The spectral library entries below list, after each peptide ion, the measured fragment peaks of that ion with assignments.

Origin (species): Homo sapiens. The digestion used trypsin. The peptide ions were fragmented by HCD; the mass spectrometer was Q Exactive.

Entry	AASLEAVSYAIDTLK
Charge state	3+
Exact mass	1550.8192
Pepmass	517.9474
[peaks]
115.087 ... 38.2 a2
129.102 ... 6.2 y1-H2O
136.075 ... 99.3 immonium Y
143.081 ... 26.5 b2
147.113 ... 13.6 y1
157.133 ... 7.4
173.128 ... 28.5 int SL-CO
201.087 ... 8.0 int EA
201.123 ... 20.6 int SL
207.112 ... 7.4
212.103 ... 6.4 b3-H2O
223.107 ... 41.7 int SY-CO
230.113 ... 7.8 b3
243.133 ... 6.9 int LE
251.103 ... 11.9 int SY
254.150 ... 6.5
260.197 ... 11.1 y2
300.155 ... 6.1 int EAV
312.155 ... 13.5 int SLE-H2O
314.170 ... 9.0 int LEA
322.139 ... 8.9 int SYA
325.186 ... 6.6 b4-H2O
330.166 ... 23.7 int SLE
361.244 ... 24.8 y3
383.192 ... 20.5
401.202 ... 27.1 int ASLE
454.229 ... 21.1 b5-H2O
472.240 ... 13.7 b5
476.271 ... 40.7 y4
525.266 ... 16.4 b6-H2O
543.276 ... 17.3 b6
589.354 ... 57.3 y5
612.296 ... 9.4
660.391 ... 100.0 y6
711.366 ... 6.6 b8-H2O
823.454 ... 38.3 y7
892.476 ... 7.5 y8-H2O
910.486 ... 64.9 y8
1009.554 ... 10.4 y9
1080.592 ... 7.6 y10
END
Est. probability: 99%

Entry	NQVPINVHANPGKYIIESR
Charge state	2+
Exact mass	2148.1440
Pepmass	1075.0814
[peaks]
100.553 ... 4.7
119.450 ... 5.8
132.077 ... 7.9
175.119 ... 6.9 y1
226.082 ... 12.8 b2-NH3
243.108 ... 81.9 b2
262.151 ... 21.8 y2
303.872 ... 4.8
325.186 ... 15.1 int QVP
342.176 ... 41.1 b3
391.193 ... 6.0 y3
396.260 ... 6.0
424.254 ... 14.4 int VPIN
504.277 ... 7.2 y4
561.313 ... 8.1 int PINVH
617.361 ... 6.1 y5
632.349 ... 7.4 int PINVHA
692.866 ... 5.7 y12^2
746.393 ... 8.4
765.421 ... 10.9 b7
780.424 ... 8.2 y6
799.423 ... 12.0 y14^2
895.981 ... 10.4 y16-NH3^2
902.483 ... 8.8 b8
904.491 ... 100.0 y16^2
945.514 ... 5.3 y17-NH3^2
954.026 ... 19.2 y17^2
973.518 ... 8.5 b9
1057.552 ... 6.9
1062.591 ... 47.7 y9
1066.564 ... 32.9 parent-NH3^2
1087.562 ... 15.6 b10
1176.634 ... 29.1 y10
1247.671 ... 37.5 y11
1311.686 ... 6.8
1384.730 ... 53.3 y12
1483.798 ... 12.3 y13
1597.839 ... 12.2 y14
1790.959 ... 5.3 y16-NH3
1807.978 ... 51.3 y16
END
Est. probability: 99%